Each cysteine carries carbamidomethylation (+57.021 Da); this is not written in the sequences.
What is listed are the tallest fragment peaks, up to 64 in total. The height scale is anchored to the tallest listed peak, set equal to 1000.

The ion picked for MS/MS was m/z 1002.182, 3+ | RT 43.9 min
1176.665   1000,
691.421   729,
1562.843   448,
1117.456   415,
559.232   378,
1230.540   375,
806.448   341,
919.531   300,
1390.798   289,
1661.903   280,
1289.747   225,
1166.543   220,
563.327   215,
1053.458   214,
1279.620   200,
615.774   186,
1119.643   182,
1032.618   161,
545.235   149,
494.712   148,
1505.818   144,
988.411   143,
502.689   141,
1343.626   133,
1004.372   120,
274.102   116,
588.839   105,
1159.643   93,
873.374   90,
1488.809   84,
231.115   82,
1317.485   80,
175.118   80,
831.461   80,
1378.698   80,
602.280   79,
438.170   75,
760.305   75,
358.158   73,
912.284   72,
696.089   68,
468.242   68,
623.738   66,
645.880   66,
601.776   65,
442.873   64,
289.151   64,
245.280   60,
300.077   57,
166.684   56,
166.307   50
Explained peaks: y1 = 175.118, y5 = 563.327, y6 = 691.421, y7 = 806.448, y8 = 919.531, y9 = 1032.618, y10 = 1119.643, y11 = 1176.665, y11++ = 588.839, y12 = 1289.747, y13 = 1390.798, y14 = 1505.818, y15 = 1562.843, y16 = 1661.903, y16++ = 831.461, b8 = 988.411, b8++ = 494.712, b9 = 1117.456, b9++ = 559.232, b10 = 1230.540, b10++ = 615.774, b11 = 1343.626, y11-NH3 = 1159.643, y14-NH3 = 1488.809, b9-CH4SO = 1053.458, b10-CH4SO = 1166.543, b11-CH4SO = 1279.620, b12-CH4SO = 1378.698, int. GDT = 274.102, int. DEL = 358.158, int. PM[Oxidation]HQSY = 760.305
Best hit: LPM[Oxidation]HQSYDELIVGDTIGSLIDKGFLAR, 0.99
Formula: C134H214N34O42S; Theoretical neutral mass: 3003.5376 Da; Intensity explained: 83%; Species: Flavobacterium johnsoniae; Neutral mass: 3003.524 Da

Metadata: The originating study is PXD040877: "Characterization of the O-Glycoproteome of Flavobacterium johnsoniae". The sample under study is from Flavobacterium johnsoniae UW101. Sample conditions: strain: UW101; material: soluble fraction; extract: SDS-PAGE gel bands, trypsin digest. Proteins were proteolysed with trypsin. The spectra were recorded on Orbitrap Fusion Lumos.